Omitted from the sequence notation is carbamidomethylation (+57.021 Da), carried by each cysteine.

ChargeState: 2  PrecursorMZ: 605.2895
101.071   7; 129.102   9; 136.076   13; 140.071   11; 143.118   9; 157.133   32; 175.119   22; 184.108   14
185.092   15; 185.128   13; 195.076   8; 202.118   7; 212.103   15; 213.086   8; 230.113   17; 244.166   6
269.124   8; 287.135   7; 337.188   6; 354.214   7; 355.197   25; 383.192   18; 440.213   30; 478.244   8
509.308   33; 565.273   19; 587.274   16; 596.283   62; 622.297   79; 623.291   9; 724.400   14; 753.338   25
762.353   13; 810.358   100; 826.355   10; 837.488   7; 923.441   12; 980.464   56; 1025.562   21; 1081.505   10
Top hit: QTGLGMGSTMAR [99%]
PTMs: none
Chemical formula: C47H84N16O17S2
Theoretical neutral mass: 1208.5642 Da
Intensity explained: 64%
Source protein: Solute carrier family 22 member 6 (Slc22a6, Q8VC69)
Protein positions: 449-460
Species: Mus musculus
Order not shown by the fragments: T9-A11
Fragment assignments: 101.071 = a1 | 175.119 = y1 | 202.118 = a2 | 212.103 = b2-H2O | 213.086 = b2-NH3 | 230.113 = b2 | 269.124 = b3-H2O | 287.135 = b3 | 383.192 = b4-NH3 | 440.213 = b5-NH3 | 478.244 = y4 | 565.273 = y5 | 596.283 = p-H2O(2+) | 622.297 = y6 | 753.338 = y7 | 810.358 = y8 | 923.441 = y9 | 980.464 = y10 | 1081.505 = y11
Likely co-fragmented peptide: AISTLTNPPAPK [z=2] - 185.128 = b2 | 244.166 = y2 | 509.308 = y5 | 724.400 = y7 | 837.488 = y8 | 1025.562 = y10

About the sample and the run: The sample was taken from Mus musculus. Recorded for this sample: genotype: wild type; material: kidney; extract: integral membrane fraction (carbonate-extracted); time: adult. Enzyme: trypsin.